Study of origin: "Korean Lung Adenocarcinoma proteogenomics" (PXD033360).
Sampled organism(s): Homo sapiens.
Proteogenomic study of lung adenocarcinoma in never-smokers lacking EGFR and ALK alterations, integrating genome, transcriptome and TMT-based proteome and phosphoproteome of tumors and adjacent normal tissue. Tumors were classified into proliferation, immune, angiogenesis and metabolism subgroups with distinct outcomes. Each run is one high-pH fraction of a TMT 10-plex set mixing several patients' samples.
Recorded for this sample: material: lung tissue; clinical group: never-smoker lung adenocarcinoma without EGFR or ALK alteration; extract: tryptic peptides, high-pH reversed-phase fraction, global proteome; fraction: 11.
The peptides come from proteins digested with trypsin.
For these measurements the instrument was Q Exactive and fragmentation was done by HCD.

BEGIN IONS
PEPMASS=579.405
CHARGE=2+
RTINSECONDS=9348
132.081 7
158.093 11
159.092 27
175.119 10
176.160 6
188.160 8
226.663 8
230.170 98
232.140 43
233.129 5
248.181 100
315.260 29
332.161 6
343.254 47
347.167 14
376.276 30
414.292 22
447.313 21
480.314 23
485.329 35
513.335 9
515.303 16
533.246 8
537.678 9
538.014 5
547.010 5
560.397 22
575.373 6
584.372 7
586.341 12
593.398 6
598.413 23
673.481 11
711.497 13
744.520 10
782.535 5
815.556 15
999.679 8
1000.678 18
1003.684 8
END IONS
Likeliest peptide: [TMT6plex]-LAAILAK[TMT6plex] (0.99)
Modifications: a TMT 6/10/11-plex tag on the N-terminus and a TMT 6/10/11-plex tag on K7
Formula: C49[13C]8H102N10[15N]2O12
Share of listed intensity explained: 50%
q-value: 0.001
Protein match: E3 ubiquitin-protein ligase RNF123 (RNF123, Q5XPI4)
Position in protein: 900-906
Protein's organism: Homo sapiens
Residues the ladder does not order: none
Ion assignments:
- y1, 376.276
- y2, 447.313
- y3, 560.397
- y4, 673.481
- y5, 744.520
- y6, 815.556
- b1, 343.254
- b2, 414.292
- b3, 485.329
- b4, 598.413
- b5, 711.497
- b6, 782.535
- a1, 315.260
- tag ion, 230.170